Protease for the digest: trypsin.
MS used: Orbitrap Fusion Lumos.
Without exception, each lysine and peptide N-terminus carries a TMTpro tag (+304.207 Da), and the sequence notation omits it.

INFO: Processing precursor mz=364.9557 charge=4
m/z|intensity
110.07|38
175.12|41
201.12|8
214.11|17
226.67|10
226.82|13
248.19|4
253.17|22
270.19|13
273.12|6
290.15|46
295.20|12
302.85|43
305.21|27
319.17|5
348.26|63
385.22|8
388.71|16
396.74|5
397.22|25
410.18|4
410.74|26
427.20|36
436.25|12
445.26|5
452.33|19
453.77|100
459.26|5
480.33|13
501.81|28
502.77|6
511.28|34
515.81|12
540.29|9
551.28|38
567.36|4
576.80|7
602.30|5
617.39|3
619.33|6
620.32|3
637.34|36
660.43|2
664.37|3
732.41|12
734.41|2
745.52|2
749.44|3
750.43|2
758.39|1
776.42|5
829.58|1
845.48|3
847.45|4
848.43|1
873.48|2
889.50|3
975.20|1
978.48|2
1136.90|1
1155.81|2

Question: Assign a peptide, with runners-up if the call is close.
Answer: MN[Deamidated]IRPLHDR - 99%

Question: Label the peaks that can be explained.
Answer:
y1 175.12
y2 290.15
y3 427.20
y3++ 214.11
y4 540.29
y5 637.34
y5++ 319.17
y6++ 397.22
y7++ 453.77
y7+++ 302.85
y8++ 511.28
b1 436.25
b2 551.28
b3 664.37
b4++ 410.74
b5++ 459.26
b6++ 515.81
y2-NH3 273.12
y3-NH3 410.18
y5-H2O 619.33
y5-NH3 620.32
y6-NH3 776.42
y6-NH3++ 388.71
y7-NH3 889.50
y7-NH3++ 445.26
y8-NH3++ 502.77
int. IR 270.19
int. N[Deamidated]IR 385.22
int. IRPL 480.33
imm H 110.07
cleaved tag 305.21

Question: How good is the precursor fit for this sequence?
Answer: Theoretical m/z 364.9558; mass error -0.3 ppm.

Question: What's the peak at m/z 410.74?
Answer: m/z 410.74 is b4++: the first 4 residues (MNIR), charge 2+.

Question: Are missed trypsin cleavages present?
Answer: No site was missed.